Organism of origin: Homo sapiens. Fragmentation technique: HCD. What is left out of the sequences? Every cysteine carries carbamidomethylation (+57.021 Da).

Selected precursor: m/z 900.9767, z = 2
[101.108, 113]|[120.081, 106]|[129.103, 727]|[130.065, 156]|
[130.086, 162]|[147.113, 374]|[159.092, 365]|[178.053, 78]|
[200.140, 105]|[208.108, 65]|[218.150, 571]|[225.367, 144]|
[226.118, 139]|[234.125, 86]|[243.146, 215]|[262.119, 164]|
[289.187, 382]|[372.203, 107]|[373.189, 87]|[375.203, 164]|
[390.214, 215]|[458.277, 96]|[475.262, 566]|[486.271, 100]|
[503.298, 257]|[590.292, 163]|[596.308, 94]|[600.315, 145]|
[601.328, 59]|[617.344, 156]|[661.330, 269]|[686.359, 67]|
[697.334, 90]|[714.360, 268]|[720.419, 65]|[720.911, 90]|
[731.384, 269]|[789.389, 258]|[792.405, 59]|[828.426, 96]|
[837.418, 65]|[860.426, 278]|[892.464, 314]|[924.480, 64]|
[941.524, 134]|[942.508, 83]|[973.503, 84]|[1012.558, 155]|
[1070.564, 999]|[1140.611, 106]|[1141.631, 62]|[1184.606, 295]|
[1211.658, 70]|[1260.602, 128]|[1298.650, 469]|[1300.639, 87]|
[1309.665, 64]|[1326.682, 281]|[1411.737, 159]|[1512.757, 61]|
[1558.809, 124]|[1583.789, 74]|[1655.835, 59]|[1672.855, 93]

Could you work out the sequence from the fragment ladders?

With a charge of 2+, the precursor at m/z 900.9767 amounts to 1799.939 Da as a neutral molecule.

y series, reading in from the C-terminus, initial value water plus a proton (19.018):
y1 147.113: +128.095 = K
y2 218.150: +71.037 = A
y3 289.187: +71.037 = A
y4 475.262: +186.075 = W
y5 590.292: +115.030 = D
y6 661.330: +71.038 = A
y7 789.389: +128.059 = Q
y8 860.426: +71.037 = A
y9 973.503: +113.077 = L/I
y10 1070.564: +97.061 = P
y11 1184.606: +114.042 = N
y12 1298.650: +114.044 = N
y13 1411.737: +113.087 = L/I
y14 1558.809: +147.072 = F
y15 1672.855: +114.046 = N
What remains between the final y ion and the whole peptide (MH+)? 128.09 = K

Starting from a proton (1.007), the b series reads from the N-terminus:
b2 243.146: +242.139 = possibly E + L/I, or K + N (order not shown)
b3 390.214: +147.068 = F
b4 503.298: +113.084 = L/I
b5 617.344: +114.046 = N
b6 731.384: +114.040 = N
b8 941.524: +210.140 = possibly L/I + P (order not shown)
b9 1012.558: +71.034 = A
b10 1140.611: +128.053 = Q
b11 1211.658: +71.047 = A
b12 1326.682: +115.024 = D
b13 1512.757: +186.075 = W
b14 1583.789: +71.032 = A
Spacing between the final b ion and MH+ minus water: 199.15 = possibly A + K (order not shown)

This spectrum was matched to KNFINNPLAQADWAAK, which has a computed mass of 1799.932 Da. The mass differences alone cannot distinguish L from I.

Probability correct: 99%
Marked peaks: a1+ at 101.11; Imm-F at 120.08; y1-H2O+ at 129.10; y1-NH3+ at 130.09; y1+ at 147.11; Imm-W at 159.09; y2-H2O+ at 200.14; y2+ at 218.15; b2-NH3+ at 226.12; int NF-CO at 234.13; b2+ at 243.15; int NF at 262.12; y3+ at 289.19; b3-H2O+ at 372.20; b3-NH3+ at 373.19; int NFI at 375.20; b3+ at 390.21; y4+ at 475.26; b4-NH3+ at 486.27; b4+ at 503.30; y5+ at 590.29; int PLAQAD at 596.31; b5-NH3+ at 600.32; b5+ at 617.34; y6+ at 661.33; b6-NH3+ at 714.36; b6+ at 731.38; y7+ at 789.39; b14++ at 792.41; y8+ at 860.43; precursor-NH3++ at 892.46; b8+ at 941.52; y9+ at 973.50; b9+ at 1012.56; y10+ at 1070.56; b10+ at 1140.61; y11+ at 1184.61; b11+ at 1211.66; y12+ at 1298.65; b12-NH3+ at 1309.67; b12+ at 1326.68; y13+ at 1411.74; b13+ at 1512.76; y14+ at 1558.81; b14+ at 1583.79; y15-NH3+ at 1655.84; y15+ at 1672.86